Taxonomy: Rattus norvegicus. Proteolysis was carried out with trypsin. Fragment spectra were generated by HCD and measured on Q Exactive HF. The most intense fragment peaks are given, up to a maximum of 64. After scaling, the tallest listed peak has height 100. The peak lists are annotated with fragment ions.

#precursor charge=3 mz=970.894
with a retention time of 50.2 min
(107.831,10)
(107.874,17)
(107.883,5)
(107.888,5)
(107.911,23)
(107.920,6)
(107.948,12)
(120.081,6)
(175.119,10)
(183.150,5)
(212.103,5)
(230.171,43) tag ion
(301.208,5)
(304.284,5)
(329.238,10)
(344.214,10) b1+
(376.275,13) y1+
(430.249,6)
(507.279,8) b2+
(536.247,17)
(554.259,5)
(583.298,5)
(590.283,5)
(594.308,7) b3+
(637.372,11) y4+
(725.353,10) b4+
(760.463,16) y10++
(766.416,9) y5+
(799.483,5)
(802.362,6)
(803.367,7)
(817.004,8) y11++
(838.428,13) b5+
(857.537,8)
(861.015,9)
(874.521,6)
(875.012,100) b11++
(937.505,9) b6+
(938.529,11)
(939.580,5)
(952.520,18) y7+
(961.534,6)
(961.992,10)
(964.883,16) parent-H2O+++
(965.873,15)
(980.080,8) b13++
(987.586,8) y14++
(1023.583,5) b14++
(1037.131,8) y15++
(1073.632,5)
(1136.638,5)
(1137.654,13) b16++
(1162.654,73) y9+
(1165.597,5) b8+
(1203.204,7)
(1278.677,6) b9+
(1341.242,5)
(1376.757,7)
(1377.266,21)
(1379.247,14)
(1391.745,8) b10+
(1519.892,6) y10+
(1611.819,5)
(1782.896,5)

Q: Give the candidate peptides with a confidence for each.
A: (tmt)-NYSMIVNNLLK(tmt)PISVESSSK(tmt), confident

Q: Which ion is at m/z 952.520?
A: m/z 952.520 is y7+: the last 7 residues (SVESSSK), charge 1+.

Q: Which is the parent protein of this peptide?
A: Calcyclin-binding protein (Cacybp, Q6AYK6), residues 125 to 144.

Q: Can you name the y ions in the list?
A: y1, y4, y5, y7, y9, y10, y11, y14 and y15.

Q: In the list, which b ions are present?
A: b1, b2, b3, b4, b5, b6, b8, b9, b10, b11, b13, b14 and b16.